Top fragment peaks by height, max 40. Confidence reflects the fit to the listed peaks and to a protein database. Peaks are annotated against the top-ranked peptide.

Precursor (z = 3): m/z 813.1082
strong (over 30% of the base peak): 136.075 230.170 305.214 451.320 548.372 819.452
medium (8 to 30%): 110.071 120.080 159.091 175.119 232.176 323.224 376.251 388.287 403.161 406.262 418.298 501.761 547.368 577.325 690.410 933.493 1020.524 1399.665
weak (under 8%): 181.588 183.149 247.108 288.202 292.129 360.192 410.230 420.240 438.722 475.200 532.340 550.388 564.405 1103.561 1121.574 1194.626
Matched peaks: 548.37: y2+, 451.32: y1+, 819.45: b5+, 136.08: Imm-Y, 305.21: whole tag, 690.41: b4+, 577.33: b3+, 933.49: b6+, 376.25: b1+, 1399.67: b10+, 1020.52: b7+, 1121.57: b8+, 1103.56: b8-H2O+
Putative peptide: [TMTpro]-ASNLENSTYDLYTIPK[TMTpro]
Conf.: near certain
Formula: C97[13C]14H175N21[15N]4O35
Theoretical neutral mass: 2436.3034 Da
Intensity explained: 61%
Bonds covered: 10 of 15
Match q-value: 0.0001
Protein match: Coatomer subunit alpha (Copa, Q8CIE6)
Order not fixed by the main ion series: S2-N3, Y9-D10, L11-I14

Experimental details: This one is from Mus musculus. Protease used: trypsin. For these measurements the instrument was Orbitrap Fusion Lumos.